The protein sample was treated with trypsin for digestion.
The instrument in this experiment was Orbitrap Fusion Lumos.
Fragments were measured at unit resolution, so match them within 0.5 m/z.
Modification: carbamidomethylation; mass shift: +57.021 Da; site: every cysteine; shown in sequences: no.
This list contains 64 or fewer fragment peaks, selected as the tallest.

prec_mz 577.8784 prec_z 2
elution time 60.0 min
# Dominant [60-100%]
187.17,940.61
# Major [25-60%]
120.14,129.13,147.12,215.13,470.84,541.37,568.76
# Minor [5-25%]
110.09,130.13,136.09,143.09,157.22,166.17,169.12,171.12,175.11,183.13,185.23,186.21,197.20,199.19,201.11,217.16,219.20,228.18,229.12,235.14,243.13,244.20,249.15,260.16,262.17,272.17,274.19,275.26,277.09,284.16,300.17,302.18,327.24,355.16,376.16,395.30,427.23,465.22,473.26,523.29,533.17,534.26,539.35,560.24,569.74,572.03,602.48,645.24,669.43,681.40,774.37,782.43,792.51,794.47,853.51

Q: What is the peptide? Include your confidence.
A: {"TLSALKPLALK": "99%"}

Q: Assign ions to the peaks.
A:
y1-H2O 129.13
y1 147.12
a2 187.17
b2-H2O 197.20
b2 215.13
y2-NH3 243.13
y2 260.16
a3 274.19
b3-H2O 284.16
b3 302.18
b4-H2O 355.16
y9++ 470.84
y5 541.37
y6 669.43
y7 782.43
y8 853.51
y9 940.61

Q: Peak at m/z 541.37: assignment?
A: m/z 541.37 represents y5, namely the last 5 residues (PLALK), charge 1+.

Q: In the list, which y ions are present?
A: y1, y2, y5, y6, y7, y8 and y9.